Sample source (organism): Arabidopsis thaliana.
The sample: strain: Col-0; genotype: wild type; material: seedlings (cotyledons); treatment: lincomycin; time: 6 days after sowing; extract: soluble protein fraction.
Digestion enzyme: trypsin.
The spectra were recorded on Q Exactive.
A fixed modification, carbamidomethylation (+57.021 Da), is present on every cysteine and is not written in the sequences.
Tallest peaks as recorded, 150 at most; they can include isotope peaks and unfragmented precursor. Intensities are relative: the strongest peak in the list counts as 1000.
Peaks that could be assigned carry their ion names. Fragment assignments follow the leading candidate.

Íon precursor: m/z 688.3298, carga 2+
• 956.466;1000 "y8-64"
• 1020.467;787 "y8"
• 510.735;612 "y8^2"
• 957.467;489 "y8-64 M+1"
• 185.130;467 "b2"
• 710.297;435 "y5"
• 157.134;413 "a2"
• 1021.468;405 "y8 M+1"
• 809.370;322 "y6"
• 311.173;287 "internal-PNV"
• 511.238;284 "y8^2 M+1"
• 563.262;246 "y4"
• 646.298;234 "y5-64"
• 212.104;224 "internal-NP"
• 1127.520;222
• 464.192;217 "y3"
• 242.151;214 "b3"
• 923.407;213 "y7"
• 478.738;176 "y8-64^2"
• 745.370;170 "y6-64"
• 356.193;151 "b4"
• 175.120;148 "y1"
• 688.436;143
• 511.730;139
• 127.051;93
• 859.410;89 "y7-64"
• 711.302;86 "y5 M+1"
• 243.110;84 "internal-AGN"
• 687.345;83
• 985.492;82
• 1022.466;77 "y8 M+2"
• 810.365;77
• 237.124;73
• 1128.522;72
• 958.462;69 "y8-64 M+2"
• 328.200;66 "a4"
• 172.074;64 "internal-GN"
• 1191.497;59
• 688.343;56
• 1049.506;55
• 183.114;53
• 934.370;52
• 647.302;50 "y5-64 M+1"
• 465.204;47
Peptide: LAGNPNVM[+15.9949]VCER (near certain, 99%)
Error: +4.8 ppm
Explained intensity: 86%
Bonds covered: 9 of 11
Residues whose order the peaks leave open: L1-A2, C10-E11